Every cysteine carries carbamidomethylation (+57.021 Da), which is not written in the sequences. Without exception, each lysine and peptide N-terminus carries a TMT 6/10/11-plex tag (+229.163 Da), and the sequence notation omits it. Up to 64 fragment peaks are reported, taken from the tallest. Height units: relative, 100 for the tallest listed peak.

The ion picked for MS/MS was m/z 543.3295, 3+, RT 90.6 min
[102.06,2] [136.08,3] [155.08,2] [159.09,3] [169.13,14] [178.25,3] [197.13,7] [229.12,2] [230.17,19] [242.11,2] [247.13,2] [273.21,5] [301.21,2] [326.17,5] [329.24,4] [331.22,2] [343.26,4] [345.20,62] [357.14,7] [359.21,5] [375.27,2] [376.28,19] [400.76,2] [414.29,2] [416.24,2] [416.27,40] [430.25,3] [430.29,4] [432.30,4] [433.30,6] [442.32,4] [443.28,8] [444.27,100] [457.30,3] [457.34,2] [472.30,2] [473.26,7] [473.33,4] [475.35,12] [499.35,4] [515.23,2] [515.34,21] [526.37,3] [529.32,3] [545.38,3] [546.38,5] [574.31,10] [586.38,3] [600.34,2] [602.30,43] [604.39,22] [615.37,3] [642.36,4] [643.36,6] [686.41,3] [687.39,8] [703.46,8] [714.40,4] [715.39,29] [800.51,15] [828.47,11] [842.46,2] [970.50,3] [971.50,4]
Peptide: ENEIIPVEVK
Estimated confidence: almost certain
Next best: nothing close
Modifications: only the fixed ones | Formula: C68[13C]8H128N14[15N]2O22 | Intensity explained: 37% | Cleavages seen: 9 of 9
Peak labels: 102.06 [imm(E)], 230.17 [whole tag], 326.17 [int(PVE)], 331.22 [a1], 359.21 [b1], 376.28 [y1], 400.76 [y5(2+)], 457.30 [y6(2+)], 473.26 [b2], 475.35 [y2], 574.31 [a3], 586.38 [y3-H2O], 602.30 [b3], 604.39 [y3], 687.39 [a4], 703.46 [y4], 715.39 [b4], 800.51 [y5], 828.47 [b5]

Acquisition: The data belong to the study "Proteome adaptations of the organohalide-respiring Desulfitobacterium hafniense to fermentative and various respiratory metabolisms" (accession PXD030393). The sample material stems from Desulfitobacterium hafniense DCB-2. Experimental condition: strain: DCB-2; material: cells; extract: OFF-Gel peptide fraction; fraction: 01. Protease for the digest: trypsin. MS instrument: Orbitrap Fusion Lumos | fragmentation: HCD.